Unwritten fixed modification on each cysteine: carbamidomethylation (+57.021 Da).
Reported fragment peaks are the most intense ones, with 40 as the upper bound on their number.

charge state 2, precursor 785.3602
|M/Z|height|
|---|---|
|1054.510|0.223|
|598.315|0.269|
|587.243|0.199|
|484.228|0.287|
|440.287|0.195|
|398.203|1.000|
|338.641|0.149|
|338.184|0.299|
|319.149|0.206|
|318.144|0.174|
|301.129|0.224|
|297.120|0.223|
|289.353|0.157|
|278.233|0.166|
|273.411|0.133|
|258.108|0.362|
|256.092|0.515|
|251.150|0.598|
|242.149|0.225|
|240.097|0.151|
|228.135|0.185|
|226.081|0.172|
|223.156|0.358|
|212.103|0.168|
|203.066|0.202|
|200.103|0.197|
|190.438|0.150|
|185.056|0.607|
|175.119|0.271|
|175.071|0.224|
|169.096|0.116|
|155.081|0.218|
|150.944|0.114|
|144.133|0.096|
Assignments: 398.203: y3 +HIE, 598.315: y5 +SI, 1054.510: y9, 203.066: b2 +DS, 587.243: b6, 185.056: b2-H2O, 256.092: b3-H2O, 175.071: a2, 338.184: internal SIH
Top hit: DSAQNAQEQSIHIE (prob. 90%)
Monoisotopic mass: 1568.7067 Da; Backbone bonds with an ion: 5 of 13; From protein: Virulence protein SSD1 (MMYC01_205746, A0A175W0S7); Protein positions: 1109-1122; Taxon: Madurella mycetomatis; Measured neutral mass: 1568.706 Da; Cleavage: one end was not made by the enzyme

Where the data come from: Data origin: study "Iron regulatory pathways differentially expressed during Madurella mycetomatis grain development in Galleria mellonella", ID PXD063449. Organism of origin: Madurella mycetomatis. Conditions of this sample: strain: MM55; material: mycelia; treatment: iron limitation; time: 7 days; medium: iron-deplete yeast nitrogen base with glucose and glutamine, pH 6.5; extract: SDS lysate, FASP tryptic digest. Proteolysis: trypsin. How were the spectra acquired? On Q Exactive, using HCD.